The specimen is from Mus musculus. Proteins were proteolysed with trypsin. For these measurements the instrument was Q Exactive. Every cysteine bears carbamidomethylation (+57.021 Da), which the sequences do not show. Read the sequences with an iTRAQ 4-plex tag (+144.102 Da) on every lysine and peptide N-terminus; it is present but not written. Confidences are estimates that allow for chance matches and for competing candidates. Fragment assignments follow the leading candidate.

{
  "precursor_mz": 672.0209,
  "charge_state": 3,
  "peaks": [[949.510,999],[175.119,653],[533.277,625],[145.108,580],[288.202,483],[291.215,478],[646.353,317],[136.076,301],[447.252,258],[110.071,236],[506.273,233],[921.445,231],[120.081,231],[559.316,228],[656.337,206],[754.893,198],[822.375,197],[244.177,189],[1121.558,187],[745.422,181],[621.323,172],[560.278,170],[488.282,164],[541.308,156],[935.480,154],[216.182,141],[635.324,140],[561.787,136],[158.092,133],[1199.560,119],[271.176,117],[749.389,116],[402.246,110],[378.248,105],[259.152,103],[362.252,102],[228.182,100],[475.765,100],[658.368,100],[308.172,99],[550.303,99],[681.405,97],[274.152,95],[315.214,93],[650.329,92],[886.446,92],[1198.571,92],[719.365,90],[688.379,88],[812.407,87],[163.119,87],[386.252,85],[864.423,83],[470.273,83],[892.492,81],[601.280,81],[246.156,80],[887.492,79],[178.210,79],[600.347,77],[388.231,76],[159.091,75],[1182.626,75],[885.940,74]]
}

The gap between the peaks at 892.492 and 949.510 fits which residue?
With a residue mass of 57.021, glycine (G) matches the gap of 57.018.

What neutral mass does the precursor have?
Result 2013.041 Da; calc: (m/z − 1.00728) × 3.

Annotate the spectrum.
- 120.081: imm(F)
- 145.108: cleaved tag
- 158.092: y1-NH3
- 175.119: y1
- 216.182: a1
- 244.177: b1
- 271.176: y2-NH3
- 288.202: y2
- 388.231: internal-DK
- 447.252: b5 2+
- 470.273: y4-H2O
- 475.765: b6 2+
- 488.282: y4
- 506.273: b3
- 533.277: b7 2+
- 541.308: y5-H2O
- 559.316: y5
- 560.278: internal-DKDG
- 561.787: b8 2+
- 635.324: b9 2+
- 646.353: y6
- 650.329: internal-FDKD
- 719.365: b11-H2O 2+
- 745.422: y7
- 754.893: y13 2+
- 812.407: y14 2+
- 885.940: y15 2+
- 886.446: y15 2+ 13C
- 892.492: y8
- 949.510: y9
- 1121.558: y11

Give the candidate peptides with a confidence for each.
VFDKDGN[Deamidated]GFVSAAELR
Estimated confidence: very strong
Other candidates: none

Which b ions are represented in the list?
b1, b3, b5, b6, b7, b8 and b9.

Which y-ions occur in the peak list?
y1, y2, y4, y5, y6, y7, y8, y9, y11, y13, y14 and y15.

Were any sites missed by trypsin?
1 found, after K4.

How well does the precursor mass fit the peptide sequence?
The calculated m/z is 672.0210, so the error is -0.1 ppm.